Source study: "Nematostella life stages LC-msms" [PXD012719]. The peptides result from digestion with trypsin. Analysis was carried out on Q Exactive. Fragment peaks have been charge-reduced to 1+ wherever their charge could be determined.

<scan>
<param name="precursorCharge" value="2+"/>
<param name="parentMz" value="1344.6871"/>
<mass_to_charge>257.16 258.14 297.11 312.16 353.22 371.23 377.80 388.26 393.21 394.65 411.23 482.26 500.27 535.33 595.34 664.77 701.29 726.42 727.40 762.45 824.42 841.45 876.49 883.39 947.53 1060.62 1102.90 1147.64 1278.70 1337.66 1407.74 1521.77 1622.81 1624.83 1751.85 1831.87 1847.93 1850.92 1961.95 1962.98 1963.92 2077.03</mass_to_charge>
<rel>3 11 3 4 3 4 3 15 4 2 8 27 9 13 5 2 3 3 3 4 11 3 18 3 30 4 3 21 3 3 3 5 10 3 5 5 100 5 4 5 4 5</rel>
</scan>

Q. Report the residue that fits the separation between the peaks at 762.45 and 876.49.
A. gap=114.04; residue=asparagine (N); residue mass=114.04

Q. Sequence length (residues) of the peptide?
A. The peptide has 25 residues.

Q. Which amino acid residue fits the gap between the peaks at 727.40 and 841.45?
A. The gap is 114.05, which matches asparagine (N), residue mass 114.04.

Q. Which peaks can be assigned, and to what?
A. 388.26 [y3 +LQK], 535.33 [y4 +F], 762.45 [y6 +NL], 876.49 [y7 +N], 947.53 [y8 +A], 1060.62 [y9 +I], 1147.64 [y10 +S], 1278.70 [y11 +M], 1407.74 [y12 +E], 1521.77 [y13 +N], 1622.81 [y14 +T], 1847.93 [y17 +PGA], 1961.95 [y18 +N], 500.27 [b5], 727.40 [b7 +LN], 841.45 [b8 +N], 257.16 [y2-H2O], 258.14 [y2-NH3], 371.23 [y3-NH3], 312.16 [b3-H2O], 411.23 [b4-H2O], 482.26 [b5-H2O], 595.34 [b6-H2O], 824.42 [b8-NH3]

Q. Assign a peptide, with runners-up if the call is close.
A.
* ELSVALNNPGATNEMSIANNLFLQK [99%]

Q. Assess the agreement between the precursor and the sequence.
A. Error in ppm: +0.3 (calculated m/z 1344.6867).

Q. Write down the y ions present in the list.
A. y3, y4, y6, y7, y8, y9, y10, y11, y12, y13, y14, y17 and y18.